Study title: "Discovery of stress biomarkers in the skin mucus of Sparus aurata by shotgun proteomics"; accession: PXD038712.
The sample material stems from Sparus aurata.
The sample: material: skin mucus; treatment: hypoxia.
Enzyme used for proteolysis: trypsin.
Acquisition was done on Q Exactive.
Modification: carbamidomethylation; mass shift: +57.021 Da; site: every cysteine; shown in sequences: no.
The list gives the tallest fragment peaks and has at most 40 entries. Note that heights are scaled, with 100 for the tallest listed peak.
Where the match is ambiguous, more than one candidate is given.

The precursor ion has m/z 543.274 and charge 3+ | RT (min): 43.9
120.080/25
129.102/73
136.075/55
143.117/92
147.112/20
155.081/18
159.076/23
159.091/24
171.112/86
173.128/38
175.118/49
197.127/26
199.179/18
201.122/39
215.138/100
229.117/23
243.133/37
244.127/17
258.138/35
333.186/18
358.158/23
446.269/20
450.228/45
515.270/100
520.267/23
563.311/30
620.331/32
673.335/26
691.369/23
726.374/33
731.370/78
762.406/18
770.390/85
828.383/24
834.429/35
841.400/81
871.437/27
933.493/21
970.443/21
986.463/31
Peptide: VAVEDKDTPGTPGWR (confidence 0.99)
Modifications: none; Formula: C71H110N20O24; Theoretical neutral mass: 1626.8002 Da; Explained intensity: 35%; Cleavages seen: 7 of 14
Fragment assignments: 143.12 (a2), 159.09 (W immonium), 171.11 (b2), 175.12 (y1), 258.14 (y4++), 515.27 (y4), 673.34 (y6), 770.39 (y7), 871.44 (y8), 986.46 (y9)